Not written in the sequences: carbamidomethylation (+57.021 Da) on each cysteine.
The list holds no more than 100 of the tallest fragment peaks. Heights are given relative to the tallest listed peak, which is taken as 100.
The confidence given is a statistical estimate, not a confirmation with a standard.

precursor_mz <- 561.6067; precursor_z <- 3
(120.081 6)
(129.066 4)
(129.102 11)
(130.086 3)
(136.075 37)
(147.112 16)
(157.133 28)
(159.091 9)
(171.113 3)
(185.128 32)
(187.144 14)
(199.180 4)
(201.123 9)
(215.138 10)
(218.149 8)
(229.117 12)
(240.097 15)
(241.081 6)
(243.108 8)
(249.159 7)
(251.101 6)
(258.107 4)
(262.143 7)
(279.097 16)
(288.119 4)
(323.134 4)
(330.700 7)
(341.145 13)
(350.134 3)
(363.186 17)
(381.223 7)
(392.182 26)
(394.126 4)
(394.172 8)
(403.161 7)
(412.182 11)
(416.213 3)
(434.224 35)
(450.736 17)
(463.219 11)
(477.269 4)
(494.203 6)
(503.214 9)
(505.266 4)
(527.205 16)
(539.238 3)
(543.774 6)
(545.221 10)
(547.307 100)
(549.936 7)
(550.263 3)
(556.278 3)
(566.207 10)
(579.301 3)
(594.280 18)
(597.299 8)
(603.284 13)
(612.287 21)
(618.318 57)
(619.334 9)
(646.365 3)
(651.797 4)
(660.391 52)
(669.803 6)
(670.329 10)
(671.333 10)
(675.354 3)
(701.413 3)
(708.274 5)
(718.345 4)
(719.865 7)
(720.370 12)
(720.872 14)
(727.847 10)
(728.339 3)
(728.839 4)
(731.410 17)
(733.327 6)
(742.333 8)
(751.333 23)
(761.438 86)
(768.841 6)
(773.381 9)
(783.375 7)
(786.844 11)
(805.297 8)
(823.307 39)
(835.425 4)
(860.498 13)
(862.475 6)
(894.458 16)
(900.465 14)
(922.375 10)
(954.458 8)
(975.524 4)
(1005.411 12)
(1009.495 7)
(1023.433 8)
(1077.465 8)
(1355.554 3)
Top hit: EQTADYN[Deamidated]VTIIATDK
Estimated probability: 0.99
Modified residues: deamidation on N7 | Calculated monoisotopic mass: 1681.8047 Da | Precursor error: -3.8 ppm | Share of listed intensity explained: 54% | Bonds covered: 10 of 14 | Species: Homo sapiens | Precursor neutral mass: 1681.798 Da | Order not fixed by the main ion series: E1-Q2, T3-D5, T13-D14
Interpreted peaks: y1-H2O 129.102, y1-NH3 130.086, immonium Y 136.075, y1 147.112, int. IA-CO 157.133, int. IA 185.128, int. TI-CO 187.144, int. VT 201.123, int. TI 215.138, b2-H2O 240.097, b2-NH3 241.081, int. DY-CO 251.101, b2 258.107, int. DY 279.097, int. TAD 288.119, y6 2+ 330.700, b3-H2O 341.145, int. ADY 350.134, y3 363.186, y7 2+ 381.223, int. DYN[Deamidated] 394.126, b4-H2O 412.182, y4-H2O 416.213, y4 434.224, b5-H2O 527.205, b5 545.221, y5 547.307, y6 660.391, y7 761.438, b7-H2O 805.297, b7 823.307, y8 860.498, b8 922.375, y9 975.524, b9-H2O 1005.411, b9 1023.433

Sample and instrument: The analysed material came from Homo sapiens. The enzyme used for digestion was trypsin. Method used for fragmentation: HCD.